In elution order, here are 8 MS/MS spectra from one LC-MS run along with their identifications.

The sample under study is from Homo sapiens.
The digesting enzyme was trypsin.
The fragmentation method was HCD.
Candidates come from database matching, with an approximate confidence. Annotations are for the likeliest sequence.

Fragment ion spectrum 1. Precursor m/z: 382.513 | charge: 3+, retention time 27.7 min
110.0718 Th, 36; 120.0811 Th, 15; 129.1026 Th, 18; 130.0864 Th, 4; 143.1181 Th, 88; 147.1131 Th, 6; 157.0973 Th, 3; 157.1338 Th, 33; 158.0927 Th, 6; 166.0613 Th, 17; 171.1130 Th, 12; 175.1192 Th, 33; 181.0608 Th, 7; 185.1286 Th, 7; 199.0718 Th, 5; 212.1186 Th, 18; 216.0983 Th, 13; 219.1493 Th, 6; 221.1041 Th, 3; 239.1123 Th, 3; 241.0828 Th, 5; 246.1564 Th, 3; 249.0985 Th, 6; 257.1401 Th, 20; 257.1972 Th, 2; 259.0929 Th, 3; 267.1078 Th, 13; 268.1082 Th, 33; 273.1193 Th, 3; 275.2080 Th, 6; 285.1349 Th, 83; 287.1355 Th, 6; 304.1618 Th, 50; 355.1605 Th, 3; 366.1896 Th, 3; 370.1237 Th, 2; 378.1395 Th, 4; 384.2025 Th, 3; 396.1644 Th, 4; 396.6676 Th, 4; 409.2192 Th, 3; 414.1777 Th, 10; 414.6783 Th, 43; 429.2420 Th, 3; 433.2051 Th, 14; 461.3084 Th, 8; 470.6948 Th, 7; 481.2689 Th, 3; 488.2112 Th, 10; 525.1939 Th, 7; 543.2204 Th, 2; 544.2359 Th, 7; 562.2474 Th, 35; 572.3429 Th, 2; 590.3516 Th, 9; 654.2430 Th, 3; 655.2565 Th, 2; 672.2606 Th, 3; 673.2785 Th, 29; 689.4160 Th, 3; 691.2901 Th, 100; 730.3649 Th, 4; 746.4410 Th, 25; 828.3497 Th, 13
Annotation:
y1 +R	175.1192
y2 +Q(deam)	304.1618
y3 +E	433.2051
y4 +E	562.2474
y5 +E	691.2901
y6 +H	828.3497
y6²⁺	414.6783
y7²⁺ +F	488.2112
b2 +AV	171.1130
y1-NH3	158.0927
y2-NH3	287.1355
y4-H2O	544.2359
y5-H2O	673.2785
a2	143.1181
int HE-CO	239.1123
int EE-H2O	241.0828
int HE-H2O	249.0985
int FH-CO	257.1401
int EE	259.0929
int HE	267.1078
int FH	285.1349
int VFH	384.2025
int FHE-H2O	396.1644
int FHE	414.1777
int HEEE	525.1939
int FHEE	543.2204
Imm-H	110.0718
Imm-F	120.0811
Top hit: AVFHEEEQ(deam)R
Reliability: 99%
From protein: AP-3 complex subunit delta-1 (AP3D1, O14617)
Neutral mass: 1144.517 Da

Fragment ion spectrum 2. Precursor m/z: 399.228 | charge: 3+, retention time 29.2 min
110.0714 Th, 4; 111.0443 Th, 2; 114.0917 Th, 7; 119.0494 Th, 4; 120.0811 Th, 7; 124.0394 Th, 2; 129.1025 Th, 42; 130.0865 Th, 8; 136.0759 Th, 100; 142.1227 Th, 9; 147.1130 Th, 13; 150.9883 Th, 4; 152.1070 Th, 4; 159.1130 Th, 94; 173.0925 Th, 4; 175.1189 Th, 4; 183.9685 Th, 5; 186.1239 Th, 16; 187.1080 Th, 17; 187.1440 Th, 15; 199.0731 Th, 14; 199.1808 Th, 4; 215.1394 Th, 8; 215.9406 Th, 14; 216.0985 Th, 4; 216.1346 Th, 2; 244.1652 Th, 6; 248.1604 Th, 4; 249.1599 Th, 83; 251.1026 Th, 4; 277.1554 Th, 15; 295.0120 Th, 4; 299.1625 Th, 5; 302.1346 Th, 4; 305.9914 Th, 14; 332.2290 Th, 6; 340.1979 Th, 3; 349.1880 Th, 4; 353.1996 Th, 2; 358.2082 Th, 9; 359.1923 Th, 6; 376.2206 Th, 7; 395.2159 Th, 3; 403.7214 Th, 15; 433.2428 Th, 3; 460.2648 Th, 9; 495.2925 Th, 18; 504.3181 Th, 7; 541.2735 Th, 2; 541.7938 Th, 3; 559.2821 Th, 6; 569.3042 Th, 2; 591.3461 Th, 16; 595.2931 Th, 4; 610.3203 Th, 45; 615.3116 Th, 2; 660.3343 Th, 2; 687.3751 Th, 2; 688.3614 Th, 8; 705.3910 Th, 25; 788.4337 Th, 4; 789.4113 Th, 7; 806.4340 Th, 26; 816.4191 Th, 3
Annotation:
y1 +K	147.1130
y2 +T	248.1604
y3 +Q	376.2206
y4 +K	504.3181
y5 +S	591.3461
y6 +N	705.3910
y6²⁺	353.1996
y7 +T	806.4340
y7²⁺	403.7214
y8²⁺ +L	460.2648
y9²⁺ +Y	541.7938
b2 +LY	277.1554
y1-H2O	129.1025
y1-NH3	130.0865
y3-H2O	358.2082
y3-NH3	359.1923
y6-H2O	687.3751
y6-NH3	688.3614
y7-H2O	788.4337
y7-NH3	789.4113
a2	249.1599
int LT-CO	187.1440
int LT	215.1394
int TN	216.0985
int SK	216.1346
Imm-Y	136.0759
Top hit: LYLTNSKQTK
Reliability: 99%
Neutral mass: 1194.662 Da

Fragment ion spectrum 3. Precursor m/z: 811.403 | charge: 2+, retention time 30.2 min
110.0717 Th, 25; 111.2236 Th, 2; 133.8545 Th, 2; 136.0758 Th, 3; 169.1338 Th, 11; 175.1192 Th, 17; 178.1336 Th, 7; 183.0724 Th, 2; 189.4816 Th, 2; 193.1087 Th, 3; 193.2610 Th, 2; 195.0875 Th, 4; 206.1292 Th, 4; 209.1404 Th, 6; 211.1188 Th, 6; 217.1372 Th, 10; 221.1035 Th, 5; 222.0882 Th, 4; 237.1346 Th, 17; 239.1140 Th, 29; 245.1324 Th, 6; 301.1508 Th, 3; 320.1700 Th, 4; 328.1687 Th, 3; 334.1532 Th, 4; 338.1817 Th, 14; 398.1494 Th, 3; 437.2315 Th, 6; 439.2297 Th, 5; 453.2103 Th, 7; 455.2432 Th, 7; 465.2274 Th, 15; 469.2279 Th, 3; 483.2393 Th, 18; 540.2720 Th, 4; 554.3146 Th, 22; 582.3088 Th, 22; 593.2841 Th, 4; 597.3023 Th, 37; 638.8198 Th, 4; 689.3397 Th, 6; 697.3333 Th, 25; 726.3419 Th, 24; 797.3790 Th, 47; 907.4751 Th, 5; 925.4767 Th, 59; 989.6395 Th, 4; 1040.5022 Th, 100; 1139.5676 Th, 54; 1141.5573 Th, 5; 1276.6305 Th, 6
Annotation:
y1 +R	175.1192
y2 +Y	338.1817
y3 +T	439.2297
y4 +T	540.2720
y5 +G	597.3023
y6 +E	726.3419
y7 +A	797.3790
y8 +K	925.4767
y9 +D	1040.5022
y10 +V	1139.5676
y11 +H	1276.6305
y11²⁺	638.8198
y12²⁺ +T	689.3397
b2 +LM	245.1324
b4 +TH	483.2393
b5 +V	582.3088
b6 +D	697.3333
y2-H2O	320.1700
y8-H2O	907.4751
b3-H2O	328.1687
b4-H2O	465.2274
a2	217.1372
a4	455.2432
a5	554.3146
int HV-CO	209.1404
int TH-CO	211.1188
int TH-H2O	221.1035
int HV	237.1346
int TH	239.1140
int THVD	453.2103
Imm-H	110.0717
Imm-Y	136.0758
Top hit: LMTHVDKAEGTTYR
Reliability: 99%
From protein: AP-3 complex subunit delta-1 (AP3D1, O14617)
Neutral mass: 1620.791 Da

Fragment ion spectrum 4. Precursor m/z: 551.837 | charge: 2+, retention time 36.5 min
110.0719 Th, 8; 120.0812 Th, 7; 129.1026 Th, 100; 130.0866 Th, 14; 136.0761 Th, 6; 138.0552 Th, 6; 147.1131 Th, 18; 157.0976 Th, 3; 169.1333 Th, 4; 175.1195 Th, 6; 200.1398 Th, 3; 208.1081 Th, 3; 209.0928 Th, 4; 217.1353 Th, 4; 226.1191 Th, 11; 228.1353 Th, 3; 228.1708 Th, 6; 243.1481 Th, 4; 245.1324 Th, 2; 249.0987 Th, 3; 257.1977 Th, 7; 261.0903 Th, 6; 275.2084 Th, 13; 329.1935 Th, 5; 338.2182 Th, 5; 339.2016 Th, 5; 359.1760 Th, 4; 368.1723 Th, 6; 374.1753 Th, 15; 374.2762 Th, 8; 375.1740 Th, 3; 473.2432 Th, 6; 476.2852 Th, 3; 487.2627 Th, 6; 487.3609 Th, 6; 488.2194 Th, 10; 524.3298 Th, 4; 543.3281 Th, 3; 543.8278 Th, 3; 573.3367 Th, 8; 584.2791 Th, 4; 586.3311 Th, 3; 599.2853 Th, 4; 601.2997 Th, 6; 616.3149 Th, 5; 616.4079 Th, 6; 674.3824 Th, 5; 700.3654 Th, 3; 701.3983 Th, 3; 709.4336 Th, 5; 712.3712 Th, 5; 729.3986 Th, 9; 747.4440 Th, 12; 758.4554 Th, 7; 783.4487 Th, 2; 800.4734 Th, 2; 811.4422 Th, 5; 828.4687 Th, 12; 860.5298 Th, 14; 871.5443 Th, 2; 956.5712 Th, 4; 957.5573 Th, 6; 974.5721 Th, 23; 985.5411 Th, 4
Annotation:
y1 +K	147.1131
y2 +K	275.2084
y3 +V	374.2762
y4 +I	487.3609
y5 +E	616.4079
y6 +M	747.4440
y7 +L	860.5298
y8 +N	974.5721
b2 +KN	243.1481
b5 +LME	616.3149
b6 +I	729.3986
b7 +V	828.4687
b8 +K	956.5712
y1-H2O	129.1026
y1-NH3	130.0866
y2-H2O	257.1977
y8-NH3	957.5573
b2-NH3	226.1191
b3-H2O	338.2182
b3-NH3	339.2016
b5-NH3	599.2853
b6-NH3	712.3712
b7-NH3	811.4422
a6	701.3983
a7	800.4734
parent-NH3²⁺	543.3281
int NLM	359.1760
int LME	374.1753
int MEIV	473.2432
int LMEI	487.2627
int NLME	488.2194
parent-NH3²⁺ isotope	543.8278
Top hit: KNLMEIVKK
Reliability: 99%
From protein: AP-3 complex subunit delta-1 (AP3D1, O14617)
Neutral mass: 1101.659 Da

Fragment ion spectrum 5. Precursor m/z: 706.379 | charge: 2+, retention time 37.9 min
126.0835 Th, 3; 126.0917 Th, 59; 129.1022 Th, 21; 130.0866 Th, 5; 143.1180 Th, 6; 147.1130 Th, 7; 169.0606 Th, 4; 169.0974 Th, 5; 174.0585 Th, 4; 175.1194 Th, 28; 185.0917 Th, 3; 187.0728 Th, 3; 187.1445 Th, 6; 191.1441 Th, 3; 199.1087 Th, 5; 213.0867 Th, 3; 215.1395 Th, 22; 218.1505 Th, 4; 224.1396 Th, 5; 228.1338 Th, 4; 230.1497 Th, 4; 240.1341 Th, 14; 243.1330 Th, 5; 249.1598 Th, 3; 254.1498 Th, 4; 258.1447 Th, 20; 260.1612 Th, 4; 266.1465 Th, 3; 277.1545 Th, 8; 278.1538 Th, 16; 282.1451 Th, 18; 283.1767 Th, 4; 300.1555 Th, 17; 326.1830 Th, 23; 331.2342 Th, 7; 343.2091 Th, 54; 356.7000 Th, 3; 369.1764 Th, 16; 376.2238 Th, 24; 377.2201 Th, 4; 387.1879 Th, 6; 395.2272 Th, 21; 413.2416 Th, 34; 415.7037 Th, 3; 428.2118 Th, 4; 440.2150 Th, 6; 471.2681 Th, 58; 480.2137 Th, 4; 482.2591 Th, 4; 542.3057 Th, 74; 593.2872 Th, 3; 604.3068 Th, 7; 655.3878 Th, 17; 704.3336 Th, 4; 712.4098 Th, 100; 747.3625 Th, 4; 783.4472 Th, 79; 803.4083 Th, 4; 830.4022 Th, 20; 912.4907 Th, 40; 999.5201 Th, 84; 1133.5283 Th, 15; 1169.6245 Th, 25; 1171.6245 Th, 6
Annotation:
y1 +R	175.1194
y3 +PA	343.2091
y5 +GA	471.2681
y6 +A	542.3057
y7 +L	655.3878
y8 +G	712.4098
y9 +A	783.4472
y10 +E	912.4907
y11 +S	999.5201
y12 +K(ac)	1169.6245
b2 +LE	243.1330
b3 +K(ac)	413.2416
y3-NH3	326.1830
b3-H2O	395.2272
b4-H2O	482.2591
a2	215.1395
int AP	169.0974
int K(ac)S-CO	230.1497
int APA	240.1341
int K(ac)S	258.1447
int EK(ac)-H2O	282.1451
int EK(ac)	300.1555
int EK(ac)S-H2O	369.1764
int EK(ac)S	387.1879
Imm-K(ac)-NH3	126.0917
Imm-K(ac)	143.1180
Top hit: LEK(ac)SEAGLAGAPAR
Reliability: 95%
Next best: (ac)-LEKSEAGLAGAPAR (5%)
Positional isomers that this scan does not fully resolve.
From protein: AP-3 complex subunit sigma-1 (AP3S1, Q92572)
Neutral mass: 1410.743 Da

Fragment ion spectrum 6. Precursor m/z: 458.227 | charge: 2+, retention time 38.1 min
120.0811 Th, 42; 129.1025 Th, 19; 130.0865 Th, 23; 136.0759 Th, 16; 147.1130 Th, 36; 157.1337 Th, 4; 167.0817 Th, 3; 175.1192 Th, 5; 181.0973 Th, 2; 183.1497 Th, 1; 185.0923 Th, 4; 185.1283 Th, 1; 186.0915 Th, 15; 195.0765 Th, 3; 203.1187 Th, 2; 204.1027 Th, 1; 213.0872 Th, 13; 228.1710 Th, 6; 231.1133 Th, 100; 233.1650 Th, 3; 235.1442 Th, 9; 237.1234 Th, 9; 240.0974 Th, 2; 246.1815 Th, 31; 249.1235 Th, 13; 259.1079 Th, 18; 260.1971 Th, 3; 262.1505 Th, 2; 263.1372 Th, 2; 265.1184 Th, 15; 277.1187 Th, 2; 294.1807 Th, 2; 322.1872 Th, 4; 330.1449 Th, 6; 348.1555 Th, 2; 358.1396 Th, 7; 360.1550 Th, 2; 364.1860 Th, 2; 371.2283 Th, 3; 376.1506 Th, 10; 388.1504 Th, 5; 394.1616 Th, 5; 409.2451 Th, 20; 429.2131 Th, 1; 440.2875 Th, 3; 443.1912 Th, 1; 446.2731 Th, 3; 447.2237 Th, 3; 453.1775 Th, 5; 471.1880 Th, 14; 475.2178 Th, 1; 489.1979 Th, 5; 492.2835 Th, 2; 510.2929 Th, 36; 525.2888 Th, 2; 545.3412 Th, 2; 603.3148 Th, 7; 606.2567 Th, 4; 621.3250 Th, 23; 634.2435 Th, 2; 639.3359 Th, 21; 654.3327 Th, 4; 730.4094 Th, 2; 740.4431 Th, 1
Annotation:
y1 +K	147.1130
y2 +V	246.1815
y3 +Y	409.2451
y4 +T	510.2929
y5 +Q(deam)	639.3359
b2 +EF	277.1187
y1-H2O	129.1025
y1-NH3	130.0865
y2-H2O	228.1710
y4-H2O	492.2835
y5-H2O	621.3250
b2-H2O	259.1079
b3-H2O	388.1504
b4-H2O	489.1979
a2	249.1235
int YV-CO	235.1442
int TY-CO	237.1234
int YV	263.1372
int TY	265.1184
int TYV	364.1860
int Q(deam)TY-H2O	376.1506
int Q(deam)TY	394.1616
Imm-F	120.0811
Imm-Y	136.0759
Top hit: EFQ(deam)TYVK
Reliability: 99%
From protein: AP-3 complex subunit beta-1 (AP3B1, O00203)
Neutral mass: 914.439 Da

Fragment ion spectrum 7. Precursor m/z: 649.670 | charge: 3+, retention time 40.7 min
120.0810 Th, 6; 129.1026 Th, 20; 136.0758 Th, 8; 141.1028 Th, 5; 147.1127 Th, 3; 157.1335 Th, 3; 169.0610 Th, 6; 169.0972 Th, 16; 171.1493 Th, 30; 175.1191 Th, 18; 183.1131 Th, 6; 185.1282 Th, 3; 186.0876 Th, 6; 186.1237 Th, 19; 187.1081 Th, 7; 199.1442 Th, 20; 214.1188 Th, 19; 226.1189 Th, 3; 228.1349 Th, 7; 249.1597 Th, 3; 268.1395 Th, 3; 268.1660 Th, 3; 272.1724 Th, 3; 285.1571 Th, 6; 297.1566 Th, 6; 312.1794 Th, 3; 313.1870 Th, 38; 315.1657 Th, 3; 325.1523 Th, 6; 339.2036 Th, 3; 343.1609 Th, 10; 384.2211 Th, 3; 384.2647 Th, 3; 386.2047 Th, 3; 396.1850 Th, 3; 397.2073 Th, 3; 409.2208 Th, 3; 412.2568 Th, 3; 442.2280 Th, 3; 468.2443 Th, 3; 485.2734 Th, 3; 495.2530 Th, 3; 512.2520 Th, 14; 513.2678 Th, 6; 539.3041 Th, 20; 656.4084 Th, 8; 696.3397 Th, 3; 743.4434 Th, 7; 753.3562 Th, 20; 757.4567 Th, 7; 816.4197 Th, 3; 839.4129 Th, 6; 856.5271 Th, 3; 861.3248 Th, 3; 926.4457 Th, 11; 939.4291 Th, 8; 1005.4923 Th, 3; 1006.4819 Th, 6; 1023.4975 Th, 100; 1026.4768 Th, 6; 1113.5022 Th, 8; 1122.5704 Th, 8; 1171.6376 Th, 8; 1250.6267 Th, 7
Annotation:
y1 +R	175.1191
y2 +H	312.1794
y4 +NI	539.3041
y7 +GQD	839.4129
y8 +S	926.4457
y9 +P	1023.4975
y9²⁺	512.2520
y10 +V	1122.5704
y12 +GA	1250.6267
b2 +VV	199.1442
b3 +N	313.1870
b4 +V	412.2568
y9-H2O	1005.4923
a2	171.1493
int GQ	186.0876
int VN-CO	186.1237
int VN	214.1188
int NI	228.1349
int AVP	268.1660
int NVA	285.1571
int DNI	343.1609
Top hit: VVNVAN(deam)VGAVPSGQDNIHR
Reliability: 85%
From protein: AP-3 complex subunit beta-1 (AP3B1, O00203)
Neutral mass: 1945.988 Da

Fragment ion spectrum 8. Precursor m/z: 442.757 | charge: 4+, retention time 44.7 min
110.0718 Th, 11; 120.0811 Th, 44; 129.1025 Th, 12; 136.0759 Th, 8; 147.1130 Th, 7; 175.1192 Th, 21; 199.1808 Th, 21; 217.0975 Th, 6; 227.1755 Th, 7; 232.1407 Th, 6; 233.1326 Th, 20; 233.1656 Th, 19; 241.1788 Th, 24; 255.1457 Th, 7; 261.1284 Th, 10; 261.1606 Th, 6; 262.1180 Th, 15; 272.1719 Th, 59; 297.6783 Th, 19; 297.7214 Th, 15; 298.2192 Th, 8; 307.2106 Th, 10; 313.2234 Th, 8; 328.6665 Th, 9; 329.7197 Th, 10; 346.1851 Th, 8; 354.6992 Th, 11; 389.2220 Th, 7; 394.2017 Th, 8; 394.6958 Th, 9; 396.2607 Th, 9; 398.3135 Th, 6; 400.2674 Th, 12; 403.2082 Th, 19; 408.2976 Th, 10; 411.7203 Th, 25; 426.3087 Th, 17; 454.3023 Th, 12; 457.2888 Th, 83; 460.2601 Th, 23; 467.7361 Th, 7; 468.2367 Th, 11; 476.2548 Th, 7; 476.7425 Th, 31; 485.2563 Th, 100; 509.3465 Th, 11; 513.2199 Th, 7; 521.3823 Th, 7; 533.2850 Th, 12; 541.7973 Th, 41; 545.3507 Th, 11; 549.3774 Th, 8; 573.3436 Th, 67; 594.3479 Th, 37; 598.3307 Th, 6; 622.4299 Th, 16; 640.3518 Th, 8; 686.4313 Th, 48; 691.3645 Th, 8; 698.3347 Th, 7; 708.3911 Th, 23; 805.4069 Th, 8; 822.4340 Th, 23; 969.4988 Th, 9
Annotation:
y1 +R	175.1192
y2 +P	272.1719
y3 +K	400.2674
y4 +G	457.2888
y5 +H	594.3479
y5²⁺	297.6783
y6 +N	708.3911
y6²⁺	354.6992
y7 +N	822.4340
y7²⁺	411.7203
y8 +F	969.4988
y8²⁺	485.2563
y9²⁺ +I	541.7973
b2 +M(ox)I	261.1284
b3 +K	389.2220
b4 +A	460.2601
b5 +I	573.3436
b6 +L	686.4313
y2-NH3	255.1457
y6-NH3	691.3645
y6-NH3²⁺	346.1851
y7-NH3	805.4069
y7-NH3²⁺	403.2082
y8-NH3²⁺	476.7425
y9-NH3²⁺	533.2850
b4-CH4SO	396.2607
b5-CH4SO	509.3465
b6-CH4SO	622.4299
a2	233.1326
a5	545.3507
int IL-CO	199.1808
int IL	227.1755
int IF-CO	233.1656
int IF	261.1606
int FN	262.1180
int IKA	313.2234
int IKAI	426.3087
int FNNH	513.2199
Imm-H	110.0718
Imm-F	120.0811
Top hit: M(ox)IKAILIFNNHGKPR
Reliability: 99%
From protein: AP-3 complex subunit sigma-1 (AP3S1, Q92572)
Neutral mass: 1766.999 Da